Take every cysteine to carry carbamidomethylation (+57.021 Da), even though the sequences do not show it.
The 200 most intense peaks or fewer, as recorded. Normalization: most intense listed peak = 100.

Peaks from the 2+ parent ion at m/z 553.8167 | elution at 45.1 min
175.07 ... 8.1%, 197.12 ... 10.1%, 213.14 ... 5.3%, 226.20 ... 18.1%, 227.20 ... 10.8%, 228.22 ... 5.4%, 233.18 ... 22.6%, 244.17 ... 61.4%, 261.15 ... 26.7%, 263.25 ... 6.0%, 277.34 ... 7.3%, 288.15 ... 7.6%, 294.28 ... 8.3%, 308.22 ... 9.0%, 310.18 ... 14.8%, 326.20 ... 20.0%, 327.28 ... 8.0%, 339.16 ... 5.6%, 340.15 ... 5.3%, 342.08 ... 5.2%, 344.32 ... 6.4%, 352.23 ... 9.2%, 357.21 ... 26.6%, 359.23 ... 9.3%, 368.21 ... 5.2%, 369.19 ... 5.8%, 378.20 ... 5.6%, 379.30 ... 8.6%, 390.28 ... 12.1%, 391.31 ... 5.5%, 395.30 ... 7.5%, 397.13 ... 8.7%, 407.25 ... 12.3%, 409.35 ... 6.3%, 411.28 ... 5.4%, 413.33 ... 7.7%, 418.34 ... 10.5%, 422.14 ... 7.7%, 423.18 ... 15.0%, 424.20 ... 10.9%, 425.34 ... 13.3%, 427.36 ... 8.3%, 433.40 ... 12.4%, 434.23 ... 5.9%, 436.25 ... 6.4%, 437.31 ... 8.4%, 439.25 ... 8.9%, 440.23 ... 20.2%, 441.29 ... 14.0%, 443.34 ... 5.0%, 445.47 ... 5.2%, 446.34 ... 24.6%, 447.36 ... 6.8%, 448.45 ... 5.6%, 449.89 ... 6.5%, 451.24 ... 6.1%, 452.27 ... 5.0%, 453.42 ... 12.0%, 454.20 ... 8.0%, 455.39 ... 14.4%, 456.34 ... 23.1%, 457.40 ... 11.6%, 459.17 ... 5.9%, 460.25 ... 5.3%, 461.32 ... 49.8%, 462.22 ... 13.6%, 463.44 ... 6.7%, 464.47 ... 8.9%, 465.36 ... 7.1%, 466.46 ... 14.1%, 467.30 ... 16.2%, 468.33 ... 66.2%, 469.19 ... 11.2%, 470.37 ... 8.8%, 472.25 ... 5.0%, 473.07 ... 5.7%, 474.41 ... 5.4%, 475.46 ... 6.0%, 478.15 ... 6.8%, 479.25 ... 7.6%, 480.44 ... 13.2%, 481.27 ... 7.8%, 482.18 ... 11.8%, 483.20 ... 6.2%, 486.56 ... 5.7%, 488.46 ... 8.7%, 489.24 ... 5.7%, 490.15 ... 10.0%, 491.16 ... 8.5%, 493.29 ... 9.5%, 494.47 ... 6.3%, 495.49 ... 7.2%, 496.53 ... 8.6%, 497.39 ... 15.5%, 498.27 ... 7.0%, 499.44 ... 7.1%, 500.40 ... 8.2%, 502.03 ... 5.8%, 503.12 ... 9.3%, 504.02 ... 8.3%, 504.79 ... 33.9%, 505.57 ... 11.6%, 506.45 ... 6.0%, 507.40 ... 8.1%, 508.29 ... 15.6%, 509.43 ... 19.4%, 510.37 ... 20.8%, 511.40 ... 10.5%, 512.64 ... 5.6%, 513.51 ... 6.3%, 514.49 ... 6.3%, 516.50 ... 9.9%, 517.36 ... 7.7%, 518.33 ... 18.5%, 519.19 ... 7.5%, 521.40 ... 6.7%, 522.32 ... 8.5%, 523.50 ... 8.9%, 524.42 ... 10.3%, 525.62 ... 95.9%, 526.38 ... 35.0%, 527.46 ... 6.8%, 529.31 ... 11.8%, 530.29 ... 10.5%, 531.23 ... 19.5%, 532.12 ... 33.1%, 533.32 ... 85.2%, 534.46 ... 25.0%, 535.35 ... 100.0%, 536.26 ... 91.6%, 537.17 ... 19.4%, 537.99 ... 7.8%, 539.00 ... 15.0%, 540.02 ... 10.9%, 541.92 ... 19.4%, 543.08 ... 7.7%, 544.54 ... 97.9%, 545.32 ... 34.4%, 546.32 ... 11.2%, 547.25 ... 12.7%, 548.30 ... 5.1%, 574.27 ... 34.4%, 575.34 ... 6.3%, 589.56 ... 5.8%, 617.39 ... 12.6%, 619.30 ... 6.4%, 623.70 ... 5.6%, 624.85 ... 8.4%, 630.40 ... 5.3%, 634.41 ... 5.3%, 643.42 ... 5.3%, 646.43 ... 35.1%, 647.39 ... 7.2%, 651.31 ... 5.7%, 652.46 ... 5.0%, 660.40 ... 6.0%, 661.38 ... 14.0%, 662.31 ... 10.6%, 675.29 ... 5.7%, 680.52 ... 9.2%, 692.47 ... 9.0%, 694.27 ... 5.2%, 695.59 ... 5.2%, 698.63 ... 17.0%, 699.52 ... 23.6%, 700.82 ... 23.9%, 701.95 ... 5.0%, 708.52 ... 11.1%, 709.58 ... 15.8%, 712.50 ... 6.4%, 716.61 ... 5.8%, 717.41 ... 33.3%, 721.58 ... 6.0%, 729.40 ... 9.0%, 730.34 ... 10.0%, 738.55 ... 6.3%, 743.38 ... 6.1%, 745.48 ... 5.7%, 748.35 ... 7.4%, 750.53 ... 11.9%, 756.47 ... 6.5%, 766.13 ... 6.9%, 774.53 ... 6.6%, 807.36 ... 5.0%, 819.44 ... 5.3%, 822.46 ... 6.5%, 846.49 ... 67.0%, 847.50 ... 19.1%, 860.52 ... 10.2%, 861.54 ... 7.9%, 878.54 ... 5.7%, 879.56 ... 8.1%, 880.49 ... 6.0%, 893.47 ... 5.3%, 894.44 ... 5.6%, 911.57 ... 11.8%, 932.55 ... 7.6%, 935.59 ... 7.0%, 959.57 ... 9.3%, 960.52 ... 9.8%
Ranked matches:
- FLEAISSALR, probability 99%
Modified residues: none
Elemental formula: C50H83N13O15
Error: +5.1 ppm
Matched intensity: 24%
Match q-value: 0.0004
Observed mass: 1105.619 Da
Specificity: one end was not made by the enzyme
Order not shown by the fragments: none
Peak assignments:
175.07  y1
233.18  a2
261.15  b2
288.15  y2
359.23  y3
390.28  b3
443.34  b4-H2O
446.34  y4
447.36  y4 iso1
461.32  b4
462.22  b4 iso1
533.32  y5
534.46  y5 iso1
544.54  precursor-H2O(2+)
574.27  b5
575.34  b5 iso1
646.43  y6
647.39  y6 iso1
661.38  b6
717.41  y7
730.34  b7-H2O
748.35  b7
819.44  b8
846.49  y8
847.50  y8 iso1
932.55  b9
959.57  y9

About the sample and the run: Sample details: run type: standard; material: synthetic tryptic peptide pool. Instrument used: Orbitrap Fusion ETD. Fragmentation used: CID. Expect fragment mass errors of up to 0.5 m/z. Sample: chemically synthesised peptides.